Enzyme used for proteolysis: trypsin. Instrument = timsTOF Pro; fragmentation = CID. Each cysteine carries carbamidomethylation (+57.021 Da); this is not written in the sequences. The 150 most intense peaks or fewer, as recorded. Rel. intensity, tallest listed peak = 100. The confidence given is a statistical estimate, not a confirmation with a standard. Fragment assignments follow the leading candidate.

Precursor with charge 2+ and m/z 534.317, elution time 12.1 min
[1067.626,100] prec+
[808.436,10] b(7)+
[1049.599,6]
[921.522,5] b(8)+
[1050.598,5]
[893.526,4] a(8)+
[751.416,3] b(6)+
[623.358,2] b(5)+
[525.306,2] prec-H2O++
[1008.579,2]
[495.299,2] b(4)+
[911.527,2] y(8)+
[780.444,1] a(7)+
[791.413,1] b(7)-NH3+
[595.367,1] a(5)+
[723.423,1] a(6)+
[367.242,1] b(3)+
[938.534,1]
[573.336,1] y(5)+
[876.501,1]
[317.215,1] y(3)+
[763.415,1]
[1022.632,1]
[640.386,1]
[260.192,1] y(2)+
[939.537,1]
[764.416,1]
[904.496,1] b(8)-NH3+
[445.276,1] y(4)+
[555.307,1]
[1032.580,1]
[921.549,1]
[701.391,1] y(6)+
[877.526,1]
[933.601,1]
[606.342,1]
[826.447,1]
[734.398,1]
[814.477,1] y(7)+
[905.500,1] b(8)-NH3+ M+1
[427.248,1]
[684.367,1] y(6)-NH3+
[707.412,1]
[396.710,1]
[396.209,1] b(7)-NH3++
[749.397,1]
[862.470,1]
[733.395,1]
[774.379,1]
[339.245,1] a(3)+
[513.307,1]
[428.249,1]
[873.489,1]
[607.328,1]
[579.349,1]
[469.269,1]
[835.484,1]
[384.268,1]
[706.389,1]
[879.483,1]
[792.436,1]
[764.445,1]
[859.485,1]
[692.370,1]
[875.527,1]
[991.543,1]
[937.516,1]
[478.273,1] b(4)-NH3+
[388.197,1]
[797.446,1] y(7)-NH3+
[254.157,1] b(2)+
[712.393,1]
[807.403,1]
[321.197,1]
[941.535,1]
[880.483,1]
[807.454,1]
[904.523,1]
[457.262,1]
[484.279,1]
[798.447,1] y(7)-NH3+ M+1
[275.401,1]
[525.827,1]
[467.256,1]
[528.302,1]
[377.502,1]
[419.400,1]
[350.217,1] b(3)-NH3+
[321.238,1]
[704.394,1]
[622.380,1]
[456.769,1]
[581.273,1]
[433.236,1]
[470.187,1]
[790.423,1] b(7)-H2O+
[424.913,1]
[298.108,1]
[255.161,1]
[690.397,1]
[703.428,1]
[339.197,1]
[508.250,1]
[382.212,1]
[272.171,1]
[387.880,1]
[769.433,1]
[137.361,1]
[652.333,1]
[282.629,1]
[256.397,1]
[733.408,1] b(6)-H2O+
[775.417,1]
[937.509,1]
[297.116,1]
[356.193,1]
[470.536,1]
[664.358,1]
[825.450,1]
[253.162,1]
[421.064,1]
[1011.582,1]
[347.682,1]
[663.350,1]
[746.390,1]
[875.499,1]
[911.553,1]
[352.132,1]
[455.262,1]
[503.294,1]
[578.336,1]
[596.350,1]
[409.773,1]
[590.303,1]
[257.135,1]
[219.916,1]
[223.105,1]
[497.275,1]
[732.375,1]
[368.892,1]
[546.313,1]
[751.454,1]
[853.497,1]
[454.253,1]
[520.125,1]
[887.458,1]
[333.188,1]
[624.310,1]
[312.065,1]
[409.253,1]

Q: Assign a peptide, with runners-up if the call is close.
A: RPLQQQGIK (secure, 99%)

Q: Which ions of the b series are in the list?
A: b2, b3, b4, b5, b6, b7 and b8.

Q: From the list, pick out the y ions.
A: y2, y3, y4, y5, y6, y7 and y8.

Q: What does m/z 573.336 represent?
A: The signal at m/z 573.336 is annotated y(5)+: the last 5 residues (QQGIK), charge 1+.